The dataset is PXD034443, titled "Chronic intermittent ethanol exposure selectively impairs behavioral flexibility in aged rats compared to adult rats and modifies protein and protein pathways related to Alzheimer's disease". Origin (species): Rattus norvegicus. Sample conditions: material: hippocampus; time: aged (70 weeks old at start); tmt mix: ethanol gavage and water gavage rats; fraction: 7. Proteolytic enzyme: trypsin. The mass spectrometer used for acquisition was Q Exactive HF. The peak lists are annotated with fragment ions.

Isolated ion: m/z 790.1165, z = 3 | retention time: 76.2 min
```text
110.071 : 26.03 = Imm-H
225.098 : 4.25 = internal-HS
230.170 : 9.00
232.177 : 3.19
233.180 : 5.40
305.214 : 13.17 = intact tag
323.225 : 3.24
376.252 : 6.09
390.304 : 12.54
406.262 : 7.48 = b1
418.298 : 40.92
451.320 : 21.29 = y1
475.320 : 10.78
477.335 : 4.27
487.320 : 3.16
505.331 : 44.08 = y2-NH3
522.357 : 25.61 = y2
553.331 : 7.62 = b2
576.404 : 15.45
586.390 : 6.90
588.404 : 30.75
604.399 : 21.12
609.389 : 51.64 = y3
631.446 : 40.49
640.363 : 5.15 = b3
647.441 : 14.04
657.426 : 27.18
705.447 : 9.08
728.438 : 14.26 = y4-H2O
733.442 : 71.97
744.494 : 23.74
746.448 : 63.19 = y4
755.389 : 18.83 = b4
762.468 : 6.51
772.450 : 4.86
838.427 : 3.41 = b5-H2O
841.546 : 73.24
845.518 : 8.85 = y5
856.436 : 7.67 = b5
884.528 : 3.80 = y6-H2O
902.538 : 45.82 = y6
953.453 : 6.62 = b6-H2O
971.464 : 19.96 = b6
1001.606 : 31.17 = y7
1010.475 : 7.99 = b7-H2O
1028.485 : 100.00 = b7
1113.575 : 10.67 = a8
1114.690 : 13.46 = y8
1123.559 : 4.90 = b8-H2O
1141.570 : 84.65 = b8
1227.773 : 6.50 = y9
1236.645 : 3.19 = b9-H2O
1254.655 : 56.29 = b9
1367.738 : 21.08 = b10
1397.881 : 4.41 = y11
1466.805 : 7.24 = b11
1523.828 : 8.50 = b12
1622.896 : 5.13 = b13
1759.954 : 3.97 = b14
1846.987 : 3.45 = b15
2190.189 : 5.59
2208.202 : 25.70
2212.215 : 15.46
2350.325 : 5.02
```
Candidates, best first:
- [+304.2071]-TFSDTDGLLIVGVHSAK[+304.2071] [secure, 99%]
PTMs: a TMTpro tag on the N-terminus and a TMTpro tag on K17
Chemical formula: C94[13C]14H176N22[15N]4O32
Monoisotopic mass: 2367.3295 Da
Precursor error: -0.8 ppm
Explained intensity: 61%
Backbone bonds with an ion: 16 of 16
Precursor neutral mass: 2367.328 Da
Residues whose order the peaks leave open: none